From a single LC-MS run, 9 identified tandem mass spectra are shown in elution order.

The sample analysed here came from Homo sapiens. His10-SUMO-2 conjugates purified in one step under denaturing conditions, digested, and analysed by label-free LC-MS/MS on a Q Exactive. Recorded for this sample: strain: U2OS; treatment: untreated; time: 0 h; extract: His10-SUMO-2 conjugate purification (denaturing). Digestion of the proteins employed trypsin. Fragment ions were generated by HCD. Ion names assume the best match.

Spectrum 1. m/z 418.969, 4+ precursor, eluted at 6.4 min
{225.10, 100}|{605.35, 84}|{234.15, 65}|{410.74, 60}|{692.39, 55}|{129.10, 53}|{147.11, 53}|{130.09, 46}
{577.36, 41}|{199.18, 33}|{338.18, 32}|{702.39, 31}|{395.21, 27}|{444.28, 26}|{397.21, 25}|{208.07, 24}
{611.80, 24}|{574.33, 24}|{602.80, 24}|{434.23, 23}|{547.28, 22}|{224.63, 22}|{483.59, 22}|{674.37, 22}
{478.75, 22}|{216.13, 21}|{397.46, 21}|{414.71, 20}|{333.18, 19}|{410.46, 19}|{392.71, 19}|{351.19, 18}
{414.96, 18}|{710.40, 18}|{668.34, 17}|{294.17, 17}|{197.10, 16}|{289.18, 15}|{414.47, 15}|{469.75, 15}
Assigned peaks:
147.11: y1
333.18: y3
434.23: y4
414.71: y7++
478.75: y8++
547.28: y9++
611.80: y10++
668.34: y11++
483.59: y12+++
397.21: y13++++
225.10: b2
338.18: b3
129.10: y1-H2O
130.09: y1-NH3
469.75: y8-H2O++
602.80: y10-H2O++
197.10: a2
414.47: precursor-H2O++++
395.21: int. RTH
397.46: y13++++ iso1
Interpretation: SHLIEHQRTHTGEK
ID confidence: 99%

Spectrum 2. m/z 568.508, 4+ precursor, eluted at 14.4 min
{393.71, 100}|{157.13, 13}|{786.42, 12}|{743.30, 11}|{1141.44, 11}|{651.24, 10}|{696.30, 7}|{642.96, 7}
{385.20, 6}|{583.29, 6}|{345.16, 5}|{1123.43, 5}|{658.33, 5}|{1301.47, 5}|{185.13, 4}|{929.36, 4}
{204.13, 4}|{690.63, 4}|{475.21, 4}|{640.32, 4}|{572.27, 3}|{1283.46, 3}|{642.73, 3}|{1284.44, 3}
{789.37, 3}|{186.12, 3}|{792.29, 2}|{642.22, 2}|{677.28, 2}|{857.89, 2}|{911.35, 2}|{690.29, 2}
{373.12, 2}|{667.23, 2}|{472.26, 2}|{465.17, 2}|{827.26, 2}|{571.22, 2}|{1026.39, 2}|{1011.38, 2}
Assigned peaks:
204.13: y2
786.42: y7
393.71: y7++
789.37: y15++
857.89: y16++
572.27: y16+++
642.96: y18+++
696.30: y19+++
185.13: b2
345.16: b3
1011.38: b9
743.30: b14++
186.12: y2-H2O
385.20: y7-NH3++
677.28: b13-NH3++
157.13: a2
373.12: int. C[Carbamidomethyl]PD
465.17: int. PDHD
583.29: int. PRNSQ
640.32: int. PRNSQG
667.23: int. PDHDSD
Interpretation: ALC[Carbamidomethyl]PDHDSDSSGKDPRNSQGK
ID confidence: 90%

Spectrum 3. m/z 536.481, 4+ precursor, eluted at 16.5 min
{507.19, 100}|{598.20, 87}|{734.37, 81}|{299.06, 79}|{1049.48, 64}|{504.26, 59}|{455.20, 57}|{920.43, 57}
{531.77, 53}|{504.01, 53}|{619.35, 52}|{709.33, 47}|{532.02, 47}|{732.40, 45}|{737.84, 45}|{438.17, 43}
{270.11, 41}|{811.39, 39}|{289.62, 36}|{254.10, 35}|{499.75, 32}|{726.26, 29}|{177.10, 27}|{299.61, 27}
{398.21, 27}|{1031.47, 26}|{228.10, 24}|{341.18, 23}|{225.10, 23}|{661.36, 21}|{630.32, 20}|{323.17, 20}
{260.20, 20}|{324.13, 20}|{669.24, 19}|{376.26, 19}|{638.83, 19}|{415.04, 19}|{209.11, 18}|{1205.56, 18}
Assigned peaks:
376.26: y3
619.35: y6
734.37: y7
920.43: y9
1049.48: y10
1205.56: y12
709.33: y14++
737.84: y15++
209.11: b2
324.13: b3
438.17: b4
598.20: b5
299.61: b5++
669.24: b6
726.26: b7
1031.47: y10-H2O
270.11: int. GPD
Interpretation: HADNC[Carbamidomethyl]AGPDGVEGEN[Deamidated]GGETKK
ID confidence: 99%

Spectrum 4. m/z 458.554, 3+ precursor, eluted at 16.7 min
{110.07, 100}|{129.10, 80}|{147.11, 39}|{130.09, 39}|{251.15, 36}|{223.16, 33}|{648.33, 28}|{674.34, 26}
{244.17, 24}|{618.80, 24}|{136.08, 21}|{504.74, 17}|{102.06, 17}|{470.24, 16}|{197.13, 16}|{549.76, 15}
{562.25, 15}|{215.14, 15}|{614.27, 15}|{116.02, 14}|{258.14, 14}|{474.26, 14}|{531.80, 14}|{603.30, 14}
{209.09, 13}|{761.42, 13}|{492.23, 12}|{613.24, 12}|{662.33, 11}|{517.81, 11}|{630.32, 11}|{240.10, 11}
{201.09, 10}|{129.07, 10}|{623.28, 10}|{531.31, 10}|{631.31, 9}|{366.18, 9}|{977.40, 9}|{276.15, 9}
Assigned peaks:
147.11: y1
276.15: y2
648.33: y5
761.42: y6
504.74: y8++
562.25: y9++
618.80: y10++
251.15: b2
366.18: b3
613.24: b5
549.76: b9++
614.27: b10++
129.10: y1-H2O
130.09: y1-NH3
258.14: y2-H2O
630.32: y5-H2O
631.31: y5-NH3
223.16: a2
102.06: imm E
110.07: imm H
Interpretation: HLDSC[Carbamidomethyl]LSREEK
ID confidence: 99%

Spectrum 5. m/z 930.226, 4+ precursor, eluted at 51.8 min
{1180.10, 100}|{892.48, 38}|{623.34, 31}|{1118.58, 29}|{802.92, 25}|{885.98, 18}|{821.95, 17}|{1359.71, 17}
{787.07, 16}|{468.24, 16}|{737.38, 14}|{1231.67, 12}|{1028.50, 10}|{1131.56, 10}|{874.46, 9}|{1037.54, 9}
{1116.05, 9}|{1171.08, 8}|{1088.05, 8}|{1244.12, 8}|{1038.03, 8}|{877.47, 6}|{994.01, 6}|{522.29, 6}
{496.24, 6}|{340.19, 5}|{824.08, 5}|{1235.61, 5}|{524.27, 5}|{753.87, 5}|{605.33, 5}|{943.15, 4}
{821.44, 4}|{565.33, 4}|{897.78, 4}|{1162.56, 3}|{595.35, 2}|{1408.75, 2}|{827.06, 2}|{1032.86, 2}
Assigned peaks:
565.33: y10++
821.95: y15++
885.98: y16++
994.01: y18++
1037.54: y19++
1088.05: y20++
1131.56: y21++
1180.10: y22++
787.07: y22+++
1244.12: y23++
524.27: b5
623.34: b6
821.44: b8
892.48: b9
1118.58: b11
1231.67: b12
1359.71: b13
877.47: y16-NH3++
1171.08: y22-H2O++
1235.61: y23-NH3++
605.33: b6-H2O
874.46: b9-H2O
595.35: a6
340.19: int. PEL
468.24: int. PELQ
496.24: int. PTAPE
522.29: int. PEPVV
Interpretation: TPEPVVPTAPELQPSTSTDQPVTSEPTSQVTRGRK
ID confidence: 85%

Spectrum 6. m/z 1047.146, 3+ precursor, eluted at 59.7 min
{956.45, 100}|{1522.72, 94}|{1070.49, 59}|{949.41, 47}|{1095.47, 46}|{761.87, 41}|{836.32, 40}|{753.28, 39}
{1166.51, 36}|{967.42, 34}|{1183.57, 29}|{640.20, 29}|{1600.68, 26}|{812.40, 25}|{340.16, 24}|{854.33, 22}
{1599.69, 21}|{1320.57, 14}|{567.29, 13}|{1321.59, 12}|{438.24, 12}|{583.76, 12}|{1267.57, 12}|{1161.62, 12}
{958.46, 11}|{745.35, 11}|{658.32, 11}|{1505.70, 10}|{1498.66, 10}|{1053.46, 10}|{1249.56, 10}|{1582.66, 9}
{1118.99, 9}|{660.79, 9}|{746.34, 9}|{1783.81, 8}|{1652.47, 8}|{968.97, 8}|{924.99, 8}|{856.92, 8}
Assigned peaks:
438.24: y3
658.32: y5
745.35: y6
956.45: y8
1070.49: y9
1183.57: y10
1522.72: y14
761.87: y14++
812.40: y15++
1783.81: y16
1053.46: y9-NH3
1505.70: y14-NH3
640.20: b5-NH3
753.28: b6-NH3
854.33: b7-NH3
1095.47: b9-NH3
1166.51: b10-NH3
583.76: b10-NH3++
1267.57: b11-NH3
1599.69: b14-NH3
340.16: int. PGGQ
567.29: int. PGGQIN
Interpretation: C[Carbamidomethyl]AC[Carbamidomethyl]HQLTIQATAC[Carbamidomethyl]TPGGQINPNSGYQYK selected as M+1
ID confidence: 85%

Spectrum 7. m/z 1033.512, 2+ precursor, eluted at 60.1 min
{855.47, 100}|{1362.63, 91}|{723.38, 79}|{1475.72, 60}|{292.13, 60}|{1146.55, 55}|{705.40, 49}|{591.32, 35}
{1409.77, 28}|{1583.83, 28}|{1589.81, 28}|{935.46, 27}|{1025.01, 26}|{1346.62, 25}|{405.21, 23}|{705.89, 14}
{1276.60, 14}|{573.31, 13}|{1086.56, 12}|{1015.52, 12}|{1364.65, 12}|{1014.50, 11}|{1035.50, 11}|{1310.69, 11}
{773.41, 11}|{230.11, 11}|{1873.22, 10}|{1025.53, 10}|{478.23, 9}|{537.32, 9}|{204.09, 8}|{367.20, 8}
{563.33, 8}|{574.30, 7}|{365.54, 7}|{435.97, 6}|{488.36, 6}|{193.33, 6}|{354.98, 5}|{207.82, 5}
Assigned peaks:
537.32: y4
723.38: y6
935.46: y8
1146.55: y10
1362.63: y12
1475.72: y13
478.23: b4
591.32: b5
1014.50: y9-H2O
573.31: b5-H2O
574.30: b5-NH3
773.41: b7-H2O
1025.01: precursor-NH3++
292.13: int. YQ
405.21: int. YQL
Interpretation: SVYQLLSENPPDGERFSK
ID confidence: 90%

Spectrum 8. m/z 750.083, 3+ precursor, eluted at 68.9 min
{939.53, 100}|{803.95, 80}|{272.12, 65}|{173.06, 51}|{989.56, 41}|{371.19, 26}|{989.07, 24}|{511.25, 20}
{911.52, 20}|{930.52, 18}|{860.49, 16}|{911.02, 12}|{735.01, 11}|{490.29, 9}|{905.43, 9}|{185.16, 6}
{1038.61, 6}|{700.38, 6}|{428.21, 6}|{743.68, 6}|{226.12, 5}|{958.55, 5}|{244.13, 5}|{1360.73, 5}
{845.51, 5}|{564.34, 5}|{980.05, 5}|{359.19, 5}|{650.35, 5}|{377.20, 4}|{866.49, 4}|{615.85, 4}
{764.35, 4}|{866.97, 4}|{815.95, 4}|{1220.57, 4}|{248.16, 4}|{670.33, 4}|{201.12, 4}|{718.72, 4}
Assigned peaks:
248.16: y2
377.20: y3
490.29: y4
803.95: y15++
860.49: y16++
911.02: y17++
939.53: y18++
989.07: y19++
173.06: b1
272.12: b2
371.19: b3
428.21: b4
359.19: y3-H2O
930.52: y18-H2O++
980.05: y19-H2O++
511.25: b5-H2O
244.13: a2
911.52: y17++ iso1
989.56: y19++ iso1
Interpretation: [Carbamyl]-EVVGTLPGLRLPSSTAHLETK
ID confidence: 90%

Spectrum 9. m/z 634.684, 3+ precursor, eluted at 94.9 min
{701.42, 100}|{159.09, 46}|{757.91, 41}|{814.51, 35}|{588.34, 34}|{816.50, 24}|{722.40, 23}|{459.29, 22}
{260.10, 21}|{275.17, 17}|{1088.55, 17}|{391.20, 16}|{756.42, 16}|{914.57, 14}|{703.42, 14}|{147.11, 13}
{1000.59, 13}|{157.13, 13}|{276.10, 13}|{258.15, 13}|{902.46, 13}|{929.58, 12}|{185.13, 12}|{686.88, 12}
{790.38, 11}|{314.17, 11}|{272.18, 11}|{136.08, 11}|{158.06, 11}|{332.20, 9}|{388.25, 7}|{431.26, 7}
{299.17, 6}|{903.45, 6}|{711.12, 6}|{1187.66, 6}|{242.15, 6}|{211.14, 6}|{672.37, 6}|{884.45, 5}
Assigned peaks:
147.11: y1
275.17: y2
388.25: y3
459.29: y4
588.34: y5
701.42: y6
814.51: y7
1000.59: y8
185.13: b2
299.17: b3
672.37: b6
902.46: b8
1088.55: b9
258.15: y2-NH3
884.45: b8-H2O
157.13: a2
211.14: int. PL
242.15: int. IQ
314.17: int. LEA
790.38: int. PLYTEW
136.08: imm Y
159.09: imm W
Interpretation: LANPLYTEWILEAIQK
ID confidence: 99%